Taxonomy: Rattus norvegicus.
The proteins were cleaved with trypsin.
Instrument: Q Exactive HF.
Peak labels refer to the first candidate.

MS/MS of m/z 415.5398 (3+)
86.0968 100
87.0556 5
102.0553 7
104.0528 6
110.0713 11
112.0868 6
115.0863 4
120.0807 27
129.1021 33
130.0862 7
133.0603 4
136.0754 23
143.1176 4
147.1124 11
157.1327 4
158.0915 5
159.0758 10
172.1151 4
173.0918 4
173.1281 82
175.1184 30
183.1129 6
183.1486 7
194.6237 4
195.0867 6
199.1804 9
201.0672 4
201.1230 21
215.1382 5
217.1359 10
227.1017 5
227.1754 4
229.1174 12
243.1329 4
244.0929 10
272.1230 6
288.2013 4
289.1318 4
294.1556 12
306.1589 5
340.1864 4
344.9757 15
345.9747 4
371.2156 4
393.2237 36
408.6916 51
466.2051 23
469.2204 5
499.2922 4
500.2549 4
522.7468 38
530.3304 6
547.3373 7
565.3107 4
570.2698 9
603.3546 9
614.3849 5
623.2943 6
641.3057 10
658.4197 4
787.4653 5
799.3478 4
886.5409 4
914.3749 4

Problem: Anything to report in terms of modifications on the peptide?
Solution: Yes - N-ethylmaleimide on C6.

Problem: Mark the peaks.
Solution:
86.0968,immonium L/I
102.0553,immonium E
112.0868,immonium R-NH3
158.0915,y1-NH3+
173.1281,a2+
175.1184,y1+
183.1129,b2-H2O+
194.6237,y3++
199.1804,LL-CO internal
201.1230,b2+
227.1754,LL internal
229.1174,LD internal
371.2156,y3-NH3+
408.6916,y6++
466.2051,y7++
500.2549,y4-NH3+
522.7468,y8++
799.3478,y6-NH3+

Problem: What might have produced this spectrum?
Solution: SLLDAC(nem)EGRR
ID confidence: 99%